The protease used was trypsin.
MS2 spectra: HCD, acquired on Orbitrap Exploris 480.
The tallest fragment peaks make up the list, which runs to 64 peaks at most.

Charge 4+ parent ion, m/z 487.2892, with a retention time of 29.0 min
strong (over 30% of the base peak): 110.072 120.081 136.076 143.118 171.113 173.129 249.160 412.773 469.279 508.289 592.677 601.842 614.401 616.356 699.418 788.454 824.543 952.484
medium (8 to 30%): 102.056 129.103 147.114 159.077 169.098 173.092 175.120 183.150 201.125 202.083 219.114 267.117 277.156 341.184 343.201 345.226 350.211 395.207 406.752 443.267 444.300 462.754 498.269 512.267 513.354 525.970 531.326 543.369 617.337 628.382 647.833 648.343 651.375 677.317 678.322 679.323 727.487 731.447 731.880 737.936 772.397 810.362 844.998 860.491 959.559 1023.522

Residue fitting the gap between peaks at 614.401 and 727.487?
The gap equals 113.086 and corresponds to leucine or isoleucine (L/I), which has a residue mass of 113.084.

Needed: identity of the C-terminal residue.
R = arginine.

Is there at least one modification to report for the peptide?
Negative.

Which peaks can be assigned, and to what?
y(1) +R at 175.120, y(3) +GL at 345.226, y(4) +V at 444.300, y(5) +V at 543.369, y(6) +A at 614.401, y(7) +L at 727.487, y(8) +P at 824.543, y(8) 2+ at 412.773, y(13) 2+ at 737.936, y(14) 2+ +T at 788.454, y(14) 3+ at 525.970, y(15) 2+ +I at 844.998, y(16) 3+ +S at 592.677, y(17) 3+ +A at 616.356, b(2) +VA at 171.113, a(2) at 143.118, E immonium at 102.056, H immonium at 110.072

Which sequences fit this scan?
VASITLDREHPLAVVGLR (firm)

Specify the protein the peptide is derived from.
Mce/MlaD domain-containing protein (DVU_1244, Q72CN9, Nitratidesulfovibrio vulgaris), residues 67 to 84.

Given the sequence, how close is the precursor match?
The calculated m/z equals 487.2850; accordingly, the error equals +8.6 ppm.

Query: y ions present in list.
y1, y3, y4, y5, y6, y7, y8, y13, y14, y15, y16 and y17.